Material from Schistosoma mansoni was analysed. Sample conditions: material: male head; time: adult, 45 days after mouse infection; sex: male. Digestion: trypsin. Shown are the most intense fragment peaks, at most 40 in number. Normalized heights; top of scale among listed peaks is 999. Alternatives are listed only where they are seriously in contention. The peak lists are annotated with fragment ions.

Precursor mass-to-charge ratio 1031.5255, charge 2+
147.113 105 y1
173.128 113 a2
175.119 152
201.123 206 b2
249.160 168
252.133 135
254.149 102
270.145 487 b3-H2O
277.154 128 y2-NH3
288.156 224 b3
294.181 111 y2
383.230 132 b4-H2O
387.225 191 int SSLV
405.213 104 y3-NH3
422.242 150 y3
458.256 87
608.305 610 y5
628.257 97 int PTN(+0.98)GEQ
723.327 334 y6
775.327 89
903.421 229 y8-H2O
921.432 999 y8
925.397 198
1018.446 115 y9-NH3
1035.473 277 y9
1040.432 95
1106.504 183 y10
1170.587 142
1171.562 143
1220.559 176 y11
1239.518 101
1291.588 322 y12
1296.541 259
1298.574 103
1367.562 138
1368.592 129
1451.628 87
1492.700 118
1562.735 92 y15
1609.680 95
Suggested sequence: ISSLVASLANANPTN(+0.98)GEQFK
Assignment confidence: 0.99
Alternative assignments: -
PTMs: deamidation on N15; Precursor error: -0.7 ppm; Matched intensity: 70%; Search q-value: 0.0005; Organism: Schistosoma mansoni; Measured neutral mass: 2061.036 Da; Order taken from the database: I1-S2, L4-V5, A6-L8, P13-T14, G16-E17